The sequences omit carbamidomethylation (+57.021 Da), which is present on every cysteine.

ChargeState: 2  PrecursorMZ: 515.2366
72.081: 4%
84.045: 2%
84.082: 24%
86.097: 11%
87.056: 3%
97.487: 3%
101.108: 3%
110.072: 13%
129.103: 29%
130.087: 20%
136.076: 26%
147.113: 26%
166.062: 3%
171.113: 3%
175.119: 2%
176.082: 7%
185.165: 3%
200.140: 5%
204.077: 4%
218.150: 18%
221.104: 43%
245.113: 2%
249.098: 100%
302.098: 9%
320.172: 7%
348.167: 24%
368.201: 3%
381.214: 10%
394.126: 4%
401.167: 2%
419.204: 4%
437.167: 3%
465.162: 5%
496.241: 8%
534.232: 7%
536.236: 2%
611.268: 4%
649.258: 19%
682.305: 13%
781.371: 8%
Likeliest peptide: [-17.0265]-QHVADDYAK (0.99)
Formula: C45H64N12O16 | Monoisotopic mass: 1028.4563 Da | Explained intensity: 90% | Stretches of unproven order: Q1-H2
Explained peaks: immonium V 72.081 | a1 84.045 | immonium K-NH3 84.082 | immonium K 101.108 | immonium H 110.072 | y1-H2O 129.103 | y1-NH3 130.087 | immonium Y 136.076 | y1 147.113 | internal VA 171.113 | y2-H2O 200.140 | y2 218.150 | a2 221.104 | b2 249.098 | internal ADD 302.098 | a3 320.172 | b3 348.167 | y3 381.214 | internal DDY 394.126 | internal VADD 401.167 | b4 419.204 | internal ADDY 465.162 | y4 496.241 | b5 534.232 | y5 611.268 | b6 649.258 | y6 682.305 | y7 781.371

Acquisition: Digestion of the proteins employed trypsin. The instrument in this experiment was Q Exactive; ions were fragmented by HCD.